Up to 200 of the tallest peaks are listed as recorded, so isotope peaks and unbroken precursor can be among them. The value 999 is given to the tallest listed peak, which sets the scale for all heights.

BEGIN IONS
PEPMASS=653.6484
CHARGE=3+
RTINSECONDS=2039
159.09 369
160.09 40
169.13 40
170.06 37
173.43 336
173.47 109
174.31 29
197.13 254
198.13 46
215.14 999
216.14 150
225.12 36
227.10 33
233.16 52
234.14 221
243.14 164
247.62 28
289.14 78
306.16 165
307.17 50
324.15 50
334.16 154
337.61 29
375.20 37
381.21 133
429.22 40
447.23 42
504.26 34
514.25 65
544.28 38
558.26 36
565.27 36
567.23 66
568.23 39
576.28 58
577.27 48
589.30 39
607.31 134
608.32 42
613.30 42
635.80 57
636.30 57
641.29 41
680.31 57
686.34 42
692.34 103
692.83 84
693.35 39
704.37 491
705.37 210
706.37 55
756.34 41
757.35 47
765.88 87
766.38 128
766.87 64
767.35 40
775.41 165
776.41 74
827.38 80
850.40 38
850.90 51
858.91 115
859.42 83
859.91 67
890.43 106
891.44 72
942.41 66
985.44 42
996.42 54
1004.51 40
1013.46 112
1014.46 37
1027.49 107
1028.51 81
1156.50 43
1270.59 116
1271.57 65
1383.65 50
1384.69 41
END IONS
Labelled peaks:
234.14 → y2 +SK
381.21 → y3 +F
607.31 → y5 +PE
704.37 → y6 +P
775.41 → y7 +A
890.43 → y8 +D
1027.49 → y9 +H
514.25 → y9 2+
1270.59 → y11 +NE
635.80 → y11 2+
1383.65 → y12 +I
692.34 → y12 2+
765.88 → y13 2+ +F
858.91 → y14 2+ +W
243.14 → b2 +[+42.0106]-SI
429.22 → b3 +W
576.28 → b4 +F
216.14 → y2-H2O
589.30 → y5-H2O
686.34 → y6-H2O
757.35 → y13-NH3 2+
850.40 → y14-NH3 2+
225.12 → b2-H2O
558.26 → b4-H2O
215.14 → a2
306.16 → WF-CO internal
334.16 → WF internal
159.09 → immonium W
160.09 → immonium W 13C
307.17 → WF-CO internal 13C
608.32 → y5 13C
705.37 → y6 13C
706.37 → y6 13C2
766.38 → y13 2+ 13C
850.90 → y14-NH3 2+ 13C
859.42 → y14 2+ 13C
891.44 → y8 13C
Rank 1: [+42.0106]-SIWFINEHDAPPEFSK (confidence 0.80)

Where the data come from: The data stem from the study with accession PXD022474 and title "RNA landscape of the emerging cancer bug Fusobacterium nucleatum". Species of origin: Fusobacterium nucleatum subsp. nucleatum ATCC 23726. Conditions of this sample: strain: ATCC 23726. Proteolytic enzyme: trypsin. Instrument used: Orbitrap Fusion. Fragmentation used: HCD.